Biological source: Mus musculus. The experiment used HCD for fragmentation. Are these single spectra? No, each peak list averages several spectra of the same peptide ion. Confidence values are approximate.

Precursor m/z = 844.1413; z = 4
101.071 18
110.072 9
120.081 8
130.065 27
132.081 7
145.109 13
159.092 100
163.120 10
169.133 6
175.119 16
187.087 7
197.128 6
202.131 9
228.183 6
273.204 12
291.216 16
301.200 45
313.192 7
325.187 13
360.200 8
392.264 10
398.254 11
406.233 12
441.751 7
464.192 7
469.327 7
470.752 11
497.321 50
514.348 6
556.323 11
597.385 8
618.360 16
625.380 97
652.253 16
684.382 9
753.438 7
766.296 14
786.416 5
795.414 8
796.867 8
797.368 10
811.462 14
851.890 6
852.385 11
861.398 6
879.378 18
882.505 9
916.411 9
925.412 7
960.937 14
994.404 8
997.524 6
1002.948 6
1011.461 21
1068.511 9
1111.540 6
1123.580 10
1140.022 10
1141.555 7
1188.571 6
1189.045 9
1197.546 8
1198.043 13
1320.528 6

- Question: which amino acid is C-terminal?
  Arginine, i.e. R.

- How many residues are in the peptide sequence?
  Length: 27 residues.

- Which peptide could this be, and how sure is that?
  [iTRAQ4plex]-GVPVQWADGSLTAEQK[iTRAQ4plex]S[Phospho]QEDLNGMC[Carbamidomethyl]ER
Probability: 0.99

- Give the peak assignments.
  {"101.071": "imm(Q)", "145.109": "tag ion", "159.092": "imm(W)", "169.133": "VP-CO internal", "175.119": "y(1)", "197.128": "VP internal", "202.131": "b(1)", "273.204": "a(2)", "301.200": "b(2)", "325.187": "PVQ internal", "398.254": "b(3)", "464.192": "y(3)", "469.327": "a(4)", "497.321": "b(4)", "597.385": "a(5)", "625.380": "b(5)", "652.253": "y(5)", "766.296": "y(6)", "796.867": "y(12)-H3PO4++", "797.368": "y(12)-H3PO4++ 13C", "811.462": "b(6)", "879.378": "y(7)", "882.505": "b(7)", "925.412": "y(14)-H3PO4++", "960.937": "y(15)-H3PO4++", "994.404": "y(8)", "997.524": "b(8)", "1011.461": "y(16)-H3PO4++", "1123.580": "b(10)-H2O", "1140.022": "y(19)-H3PO4++", "1197.546": "y(20)-H3PO4++", "1198.043": "y(20)-H3PO4++ 13C", "1320.528": "y(11)-H3PO4"}

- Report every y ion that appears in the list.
  y1, y3, y5, y6, y7 and y8.

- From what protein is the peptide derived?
  Junctional cadherin 5-associated protein (Jcad, Q5DTX6), residues 925 to 951.

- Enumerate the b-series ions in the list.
  b1, b2, b3, b4, b5, b6, b7 and b8.

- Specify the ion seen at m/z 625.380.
  m/z 625.380 is b(5): the first 5 residues (GVPVQ), charge 1+.